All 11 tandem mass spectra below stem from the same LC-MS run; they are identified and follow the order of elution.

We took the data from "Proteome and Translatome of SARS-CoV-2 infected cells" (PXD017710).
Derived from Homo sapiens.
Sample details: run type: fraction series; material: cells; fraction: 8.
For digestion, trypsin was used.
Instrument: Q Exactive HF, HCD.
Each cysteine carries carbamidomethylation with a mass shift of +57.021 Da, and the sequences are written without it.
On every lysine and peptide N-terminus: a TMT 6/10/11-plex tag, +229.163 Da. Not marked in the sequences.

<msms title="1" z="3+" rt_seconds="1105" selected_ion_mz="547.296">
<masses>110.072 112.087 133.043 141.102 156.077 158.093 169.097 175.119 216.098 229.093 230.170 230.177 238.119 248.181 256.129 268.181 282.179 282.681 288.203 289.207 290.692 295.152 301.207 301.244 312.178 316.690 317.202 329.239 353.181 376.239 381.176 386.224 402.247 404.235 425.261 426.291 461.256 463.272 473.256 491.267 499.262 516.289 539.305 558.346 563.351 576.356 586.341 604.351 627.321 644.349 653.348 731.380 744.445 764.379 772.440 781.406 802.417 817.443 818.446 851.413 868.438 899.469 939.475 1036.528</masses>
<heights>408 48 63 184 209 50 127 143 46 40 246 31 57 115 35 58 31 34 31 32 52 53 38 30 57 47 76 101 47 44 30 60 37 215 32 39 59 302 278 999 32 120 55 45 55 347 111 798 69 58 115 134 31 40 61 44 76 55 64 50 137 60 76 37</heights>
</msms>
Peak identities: 156.08 is y1 +H; 312.18 is y2 +R; 425.26 is y3 +L; 539.31 is y4 +N; 653.35 is y5 +N; 781.41 is y6 +Q; 868.44 is y7 +S; 939.48 is y8 +A; 1036.53 is y9 +P; 317.20 is b1 +S; 404.24 is b2 +S; 491.27 is b3 +S; 604.35 is b4 +L; 772.44 is b6 +PA; 295.15 is y2-NH3; 764.38 is y6-NH3; 851.41 is y7-NH3; 386.22 is b2-H2O; 473.26 is b3-H2O; 586.34 is b4-H2O; 289.21 is a1; 376.24 is a2; 463.27 is a3; 576.36 is a4; 744.45 is a6; 141.10 is internal PA-CO; 169.10 is internal PA; 216.10 is internal SQ; 229.09 is internal NN; 238.12 is internal PAS-H2O; 256.13 is internal PAS; 282.18 is internal LPA; 110.07 is imm(H); 112.09 is imm(R-NH3); 230.17 is cleaved tag
First choice: SSSLPASQNNLRH [99%]
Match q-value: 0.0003
From protein: ADP-ribosylation factor-like protein 2-binding protein (ARL2BP, Q9Y2Y0)

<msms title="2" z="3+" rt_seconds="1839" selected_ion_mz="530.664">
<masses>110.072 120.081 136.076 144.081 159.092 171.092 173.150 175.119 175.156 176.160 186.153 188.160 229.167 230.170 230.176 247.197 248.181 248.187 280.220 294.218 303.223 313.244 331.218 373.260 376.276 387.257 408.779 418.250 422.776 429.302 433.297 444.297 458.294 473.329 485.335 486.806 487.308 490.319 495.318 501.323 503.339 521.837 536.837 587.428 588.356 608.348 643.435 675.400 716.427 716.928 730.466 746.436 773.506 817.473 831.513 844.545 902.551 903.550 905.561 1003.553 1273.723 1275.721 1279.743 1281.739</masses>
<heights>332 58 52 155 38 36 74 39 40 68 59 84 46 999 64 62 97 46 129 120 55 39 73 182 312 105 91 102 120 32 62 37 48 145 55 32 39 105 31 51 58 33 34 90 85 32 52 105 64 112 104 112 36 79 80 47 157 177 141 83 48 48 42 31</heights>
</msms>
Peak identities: 376.28 is y1 +K; 490.32 is y2 +N; 675.40 is y4 +GQ; 746.44 is y5 +A; 817.47 is y6 +A; 1003.55 is y7 +W; 587.43 is b1 +K; 294.22 is b1++; 773.51 is b2 +W; 387.26 is b2++; 844.55 is b3 +A; 422.78 is b3++; 458.29 is b4++ +A; 486.81 is b5++ +G; 159.09 is imm(W); 230.17 is cleaved tag; 487.31 is b5++ 13C
First choice: KWAAGQNK [99%]
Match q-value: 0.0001
From protein: Endothelial differentiation-related factor 1 (EDF1, O60869)

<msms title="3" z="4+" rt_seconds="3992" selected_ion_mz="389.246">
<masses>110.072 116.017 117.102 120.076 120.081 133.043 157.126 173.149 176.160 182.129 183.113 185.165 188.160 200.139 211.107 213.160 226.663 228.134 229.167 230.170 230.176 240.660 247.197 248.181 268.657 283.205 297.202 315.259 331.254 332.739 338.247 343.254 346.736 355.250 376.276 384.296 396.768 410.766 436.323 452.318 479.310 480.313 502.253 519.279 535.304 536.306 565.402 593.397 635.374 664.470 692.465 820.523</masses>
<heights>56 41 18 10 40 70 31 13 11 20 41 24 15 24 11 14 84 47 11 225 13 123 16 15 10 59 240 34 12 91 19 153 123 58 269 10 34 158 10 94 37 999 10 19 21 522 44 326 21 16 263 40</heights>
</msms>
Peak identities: 376.28 is y1 +K; 536.31 is y2 +C; 268.66 is y2++; 635.37 is y3 +V; 343.25 is b1 +L; 480.31 is b2 +H; 240.66 is b2++; 593.40 is b3 +I; 297.20 is b3++; 692.47 is b4 +V; 346.74 is b4++; 820.52 is b5 +Q; 410.77 is b5++; 519.28 is y2-NH3; 315.26 is a1; 452.32 is a2; 565.40 is a3; 664.47 is a4; 185.17 is internal IV-CO; 200.14 is internal VQ-CO; 213.16 is internal IV; 228.13 is internal VQ; 110.07 is imm(H); 133.04 is imm(C(cam)); 230.17 is cleaved tag
First choice: LHIVQVVCK [99%]
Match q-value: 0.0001
From protein: Chloride intracellular channel protein 1 (CLIC1, O00299)

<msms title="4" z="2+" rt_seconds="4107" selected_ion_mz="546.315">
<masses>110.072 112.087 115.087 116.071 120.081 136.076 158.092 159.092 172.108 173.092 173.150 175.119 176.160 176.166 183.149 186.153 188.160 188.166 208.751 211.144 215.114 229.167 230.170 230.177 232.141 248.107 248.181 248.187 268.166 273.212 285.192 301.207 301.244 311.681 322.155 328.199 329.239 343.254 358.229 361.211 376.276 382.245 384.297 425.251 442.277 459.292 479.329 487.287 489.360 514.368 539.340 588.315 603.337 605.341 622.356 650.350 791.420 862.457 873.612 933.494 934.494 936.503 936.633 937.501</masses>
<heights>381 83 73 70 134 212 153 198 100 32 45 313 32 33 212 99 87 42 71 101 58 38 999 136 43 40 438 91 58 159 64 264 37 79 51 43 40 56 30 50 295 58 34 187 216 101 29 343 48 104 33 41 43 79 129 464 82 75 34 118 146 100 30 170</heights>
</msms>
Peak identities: 175.12 is y1 +R; 232.14 is y2 +G; 442.28 is y4 +PL; 605.34 is y5 +Y; 791.42 is y6 +W; 301.21 is b1 +A; 487.29 is b2 +W; 650.35 is b3 +Y; 158.09 is y1-NH3; 215.11 is y2-NH3; 328.20 is y3-NH3; 425.25 is y4-NH3; 588.32 is y5-NH3; 273.21 is a1; 459.29 is a2; 622.36 is a3; 268.17 is internal PLG; 112.09 is imm(R-NH3); 136.08 is imm(Y); 159.09 is imm(W); 230.17 is cleaved tag
First choice: AWYPLGR [98%]
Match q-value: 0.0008

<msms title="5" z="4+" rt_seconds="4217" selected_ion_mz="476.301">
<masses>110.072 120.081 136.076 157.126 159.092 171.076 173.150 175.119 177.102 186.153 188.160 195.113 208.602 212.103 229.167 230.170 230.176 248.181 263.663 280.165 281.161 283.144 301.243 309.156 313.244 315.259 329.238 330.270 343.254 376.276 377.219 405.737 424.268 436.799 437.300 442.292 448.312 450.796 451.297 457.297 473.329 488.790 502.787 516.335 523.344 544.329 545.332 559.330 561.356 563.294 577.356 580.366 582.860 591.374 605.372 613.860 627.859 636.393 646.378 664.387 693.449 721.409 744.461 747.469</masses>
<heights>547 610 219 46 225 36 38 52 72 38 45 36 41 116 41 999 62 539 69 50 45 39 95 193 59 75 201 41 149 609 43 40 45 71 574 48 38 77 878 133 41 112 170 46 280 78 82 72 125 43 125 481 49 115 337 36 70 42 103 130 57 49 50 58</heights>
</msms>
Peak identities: 376.28 is y1 +K; 523.34 is y2 +F; 580.37 is y3 +G; 693.45 is y4 +I; 343.25 is b1 +L; 457.30 is b2 +N; 544.33 is b3 +S; 451.30 is b4++ +K; 605.37 is b7++ +PPN; 442.29 is b4-H2O++; 315.26 is a1; 516.34 is a3; 309.16 is internal PPN; 120.08 is imm(F); 230.17 is cleaved tag
First choice: LNSKPPNIGFK [99%]
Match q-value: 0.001
From protein: Developmentally-regulated GTP-binding protein 1 (DRG1, Q9Y295)

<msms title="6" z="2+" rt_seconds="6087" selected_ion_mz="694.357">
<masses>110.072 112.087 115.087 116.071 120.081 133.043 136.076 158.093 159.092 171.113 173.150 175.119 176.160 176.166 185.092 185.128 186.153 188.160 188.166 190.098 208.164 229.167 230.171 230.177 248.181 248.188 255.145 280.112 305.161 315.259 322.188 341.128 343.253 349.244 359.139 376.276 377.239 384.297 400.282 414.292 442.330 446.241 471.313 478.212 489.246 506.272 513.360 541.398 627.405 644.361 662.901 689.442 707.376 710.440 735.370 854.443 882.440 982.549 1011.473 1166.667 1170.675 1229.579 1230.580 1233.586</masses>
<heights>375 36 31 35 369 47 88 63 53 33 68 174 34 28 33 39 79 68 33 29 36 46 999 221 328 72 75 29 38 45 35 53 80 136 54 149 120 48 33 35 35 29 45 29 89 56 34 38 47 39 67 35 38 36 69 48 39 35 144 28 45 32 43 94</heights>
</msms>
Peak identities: 175.12 is y1 +R; 322.19 is y2 +F; 506.27 is y4 +PS; 1011.47 is y8; 377.24 is b1 +F; 735.37 is b4 +PTC; 882.44 is b5 +F; 158.09 is y1-NH3; 305.16 is y2-NH3; 489.25 is y4-NH3; 349.24 is a1; 707.38 is a4; 854.44 is a5; 341.13 is internal PTC-H2O; 359.14 is internal PTC; 112.09 is imm(R-NH3); 120.08 is imm(F); 133.04 is imm(C(cam)); 230.17 is cleaved tag
First choice: FPTCFPSFR [99%]
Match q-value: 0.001
From protein: Anaphase-promoting complex subunit 4 (ANAPC4, Q9UJX5)

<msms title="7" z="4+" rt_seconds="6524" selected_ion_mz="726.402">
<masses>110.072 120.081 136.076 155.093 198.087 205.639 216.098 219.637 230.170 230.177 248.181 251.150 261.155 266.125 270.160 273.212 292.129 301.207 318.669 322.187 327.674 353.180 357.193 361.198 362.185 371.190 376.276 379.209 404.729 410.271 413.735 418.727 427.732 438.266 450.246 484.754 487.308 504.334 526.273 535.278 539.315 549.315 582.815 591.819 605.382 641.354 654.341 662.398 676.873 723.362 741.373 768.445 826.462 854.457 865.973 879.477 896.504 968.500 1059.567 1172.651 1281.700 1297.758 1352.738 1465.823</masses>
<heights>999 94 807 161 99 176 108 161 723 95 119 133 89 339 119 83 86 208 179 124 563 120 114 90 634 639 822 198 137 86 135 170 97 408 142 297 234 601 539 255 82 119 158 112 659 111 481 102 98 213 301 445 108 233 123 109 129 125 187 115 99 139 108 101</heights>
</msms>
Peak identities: 376.28 is y1 +K; 504.33 is y2 +Q; 605.38 is y3 +T; 768.45 is y4 +Y; 896.50 is y5 +Q; 1059.57 is y6 +Y; 1172.65 is y7 +L; 301.21 is b1 +A; 438.27 is b2 +H; 219.64 is b2++; 539.32 is b3 +T; 270.16 is b3++; 654.34 is b4 +D; 327.67 is b4++; 741.37 is b5 +S; 371.19 is b5++; 854.46 is b6 +L; 427.73 is b6++; 968.50 is b7 +N; 484.75 is b7++; 535.28 is b8++ +T; 591.82 is b9++ +L; 1281.70 is b10 +V; 641.35 is b10++; 1352.74 is b11 +A; 676.87 is b11++; 1465.82 is b12 +L; 865.97 is b14++ +HQ; 487.31 is y2-NH3; 879.48 is y5-NH3; 261.16 is b3-H2O++; 318.67 is b4-H2O++; 723.36 is b5-H2O; 362.19 is b5-H2O++; 418.73 is b6-H2O++; 526.27 is b8-H2O++; 582.82 is b9-H2O++; 273.21 is a1; 410.27 is a2; 826.46 is a6; 198.09 is internal NT-H2O; 216.10 is internal NT; 251.15 is internal LH; 266.13 is internal HQ; 292.13 is internal YQ; 322.19 is internal ALH; 379.21 is internal LHQ; 450.25 is internal ALHQ; 110.07 is imm(H); 136.08 is imm(Y); 230.17 is cleaved tag
First choice: AHTDSLNTLVALHQLYQYTQK [99%]
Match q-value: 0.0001
From protein: Plexin-B2 (PLXNB2, O15031)

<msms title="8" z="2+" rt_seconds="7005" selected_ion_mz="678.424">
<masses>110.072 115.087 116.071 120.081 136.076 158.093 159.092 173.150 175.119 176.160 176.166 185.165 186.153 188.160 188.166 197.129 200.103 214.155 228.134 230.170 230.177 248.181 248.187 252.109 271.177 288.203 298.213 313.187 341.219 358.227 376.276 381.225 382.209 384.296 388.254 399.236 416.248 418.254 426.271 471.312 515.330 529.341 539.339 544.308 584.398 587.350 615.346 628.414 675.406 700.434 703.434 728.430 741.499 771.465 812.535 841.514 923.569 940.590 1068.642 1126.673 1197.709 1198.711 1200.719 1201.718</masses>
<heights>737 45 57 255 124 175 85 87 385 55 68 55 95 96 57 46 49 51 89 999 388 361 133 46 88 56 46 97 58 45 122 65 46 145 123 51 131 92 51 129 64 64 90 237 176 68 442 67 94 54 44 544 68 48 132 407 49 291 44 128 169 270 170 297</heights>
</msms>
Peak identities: 175.12 is y1 +R; 288.20 is y2 +I; 515.33 is y4 +VQ; 628.41 is y5 +L; 741.50 is y6 +L; 812.54 is y7 +A; 416.25 is b1 +W; 544.31 is b2 +Q; 615.35 is b3 +A; 728.43 is b4 +L; 841.51 is b5 +L; 940.59 is b6 +V; 1068.64 is b7 +Q; 158.09 is y1-NH3; 271.18 is y2-NH3; 399.24 is y3-NH3; 388.25 is a1; 587.35 is a3; 700.43 is a4; 298.21 is internal ALL; 313.19 is internal QAL; 341.22 is internal LVQ; 426.27 is internal QALL; 159.09 is imm(W); 230.17 is cleaved tag
First choice: WQALLVQIR [99%]
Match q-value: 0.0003
From protein: Cytoplasmic dynein 1 heavy chain 1 (DYNC1H1, Q14204)

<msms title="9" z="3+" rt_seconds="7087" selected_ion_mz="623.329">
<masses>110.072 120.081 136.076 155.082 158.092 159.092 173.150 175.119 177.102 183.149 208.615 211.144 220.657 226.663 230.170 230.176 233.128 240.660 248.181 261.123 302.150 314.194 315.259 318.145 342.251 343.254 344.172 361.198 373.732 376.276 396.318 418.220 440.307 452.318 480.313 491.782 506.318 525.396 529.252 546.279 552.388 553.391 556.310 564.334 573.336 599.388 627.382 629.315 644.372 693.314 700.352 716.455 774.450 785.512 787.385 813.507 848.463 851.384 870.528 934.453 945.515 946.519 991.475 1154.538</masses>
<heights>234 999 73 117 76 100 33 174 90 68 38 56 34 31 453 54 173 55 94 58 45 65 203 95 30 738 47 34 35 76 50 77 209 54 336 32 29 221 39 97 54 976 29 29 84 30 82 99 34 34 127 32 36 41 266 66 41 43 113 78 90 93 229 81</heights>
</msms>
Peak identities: 175.12 is y1 +R; 361.20 is y2 +W; 418.22 is y3 +G; 546.28 is y4 +Q; 693.31 is y5 +M(+15.99); 851.38 is y7 +SA; 343.25 is b1 +L; 440.31 is b2 +P; 553.39 is b3 +L; 813.51 is b5 +PY; 870.53 is b6 +G; 158.09 is y1-NH3; 344.17 is y2-NH3; 529.25 is y4-NH3; 629.32 is y5-CH4SO; 700.35 is y6-CH4SO; 787.39 is y7-CH4SO; 934.45 is y8-CH4SO; 991.48 is y9-CH4SO; 1154.54 is y10-CH4SO; 315.26 is a1; 525.40 is a3; 785.51 is a5; 183.15 is internal PL-CO; 211.14 is internal PL; 233.13 is internal PY-CO; 261.12 is internal PY; 318.15 is internal PYG; 120.08 is imm(F); 136.08 is imm(Y); 159.09 is imm(W); 230.17 is cleaved tag
First choice: LPLPYGFSAM(+15.99)QGWR [99%]
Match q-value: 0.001
From protein: Protein phosphatase 1G (PPM1G, O15355)

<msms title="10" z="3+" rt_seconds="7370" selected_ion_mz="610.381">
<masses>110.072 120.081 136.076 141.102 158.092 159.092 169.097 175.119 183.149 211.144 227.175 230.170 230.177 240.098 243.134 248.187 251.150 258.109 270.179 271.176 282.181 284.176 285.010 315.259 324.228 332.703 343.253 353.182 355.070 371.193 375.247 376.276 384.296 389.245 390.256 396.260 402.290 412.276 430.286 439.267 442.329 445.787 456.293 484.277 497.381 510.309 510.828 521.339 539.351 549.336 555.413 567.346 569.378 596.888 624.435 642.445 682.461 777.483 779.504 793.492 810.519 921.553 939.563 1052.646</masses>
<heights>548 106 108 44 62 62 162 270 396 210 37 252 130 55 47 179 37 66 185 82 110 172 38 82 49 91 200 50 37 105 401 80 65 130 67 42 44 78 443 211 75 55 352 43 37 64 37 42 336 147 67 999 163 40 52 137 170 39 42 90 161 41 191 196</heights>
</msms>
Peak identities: 175.12 is y1 +R; 456.29 is y4 +PAL; 569.38 is y5 +L; 682.46 is y6 +L; 810.52 is y7 +Q; 939.56 is y8 +E; 1052.65 is y9 +L; 343.25 is b1 +L; 430.29 is b2 +S; 567.35 is b3 +H; 284.18 is b3++; 332.70 is b4++ +P; 777.48 is b5 +L; 389.25 is b5++; 445.79 is b6++ +L; 510.31 is b7++ +E; 158.09 is y1-NH3; 271.18 is y2-NH3; 439.27 is y4-NH3; 793.49 is y7-NH3; 921.55 is y8-H2O; 412.28 is b2-H2O; 549.34 is b3-H2O; 315.26 is a1; 402.29 is a2; 539.35 is a3; 141.10 is internal PA-CO; 169.10 is internal PA; 183.15 is internal PL-CO; 211.14 is internal PL; 227.18 is internal LL; 240.10 is internal EQ-H2O; 243.13 is internal LE; 258.11 is internal EQ; 282.18 is internal LPA; 324.23 is internal PLL; 353.18 is internal LEQ-H2O; 371.19 is internal LEQ; 484.28 is internal LLEQ; 110.07 is imm(H); 230.17 is cleaved tag
First choice: LSHPLLEQLLPALR [99%]
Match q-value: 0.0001
From protein: Condensin-2 complex subunit G2 (NCAPG2, Q86XI2)

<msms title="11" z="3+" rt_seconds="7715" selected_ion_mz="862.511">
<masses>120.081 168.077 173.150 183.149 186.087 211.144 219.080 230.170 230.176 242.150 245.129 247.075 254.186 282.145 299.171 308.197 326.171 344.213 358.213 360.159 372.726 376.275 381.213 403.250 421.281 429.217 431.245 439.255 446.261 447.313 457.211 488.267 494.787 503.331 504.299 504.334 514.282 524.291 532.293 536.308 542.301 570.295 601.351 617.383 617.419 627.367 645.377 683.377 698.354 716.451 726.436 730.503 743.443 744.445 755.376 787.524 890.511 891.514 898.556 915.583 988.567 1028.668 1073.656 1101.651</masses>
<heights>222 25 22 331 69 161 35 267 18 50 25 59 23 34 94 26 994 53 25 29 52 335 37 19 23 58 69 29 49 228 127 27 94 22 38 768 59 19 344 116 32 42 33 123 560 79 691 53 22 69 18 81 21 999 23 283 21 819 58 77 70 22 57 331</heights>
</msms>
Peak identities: 376.28 is y1 +K; 447.31 is y2 +A; 504.33 is y3 +G; 617.42 is y4 +I; 730.50 is y5 +I; 787.52 is y6 +G; 915.58 is y7 +Q; 1028.67 is y8 +L; 344.21 is b1 +N; 431.25 is b2 +S; 532.29 is b3 +T; 645.38 is b4 +I; 744.45 is b5 +V; 891.51 is b6 +F; 988.57 is b7 +P; 1101.65 is b8 +L; 898.56 is y7-NH3; 514.28 is b3-H2O; 627.37 is b4-H2O; 726.44 is b5-H2O; 403.25 is a2; 504.30 is a3; 617.38 is a4; 716.45 is a5; 1073.66 is a8; 183.15 is internal PL-CO; 186.09 is internal QG; 211.14 is internal PL; 219.08 is internal DM-CO; 242.15 is internal LQ; 245.13 is internal FP; 247.08 is internal DM; 299.17 is internal LQG; 308.20 is internal PLP; 326.17 is internal PID; 358.21 is internal FPL; 360.16 is internal IDM; 421.28 is internal PLPI; 439.26 is internal LPID; 457.21 is internal PIDM; 536.31 is internal PLPID; 570.30 is internal PIDML; 698.35 is internal PIDMLQ; 120.08 is imm(F); 230.17 is cleaved tag
First choice: NSTIVFPLPIDMLQGIIGAK [99%]
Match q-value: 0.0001
From protein: Stomatin (STOM, P27105)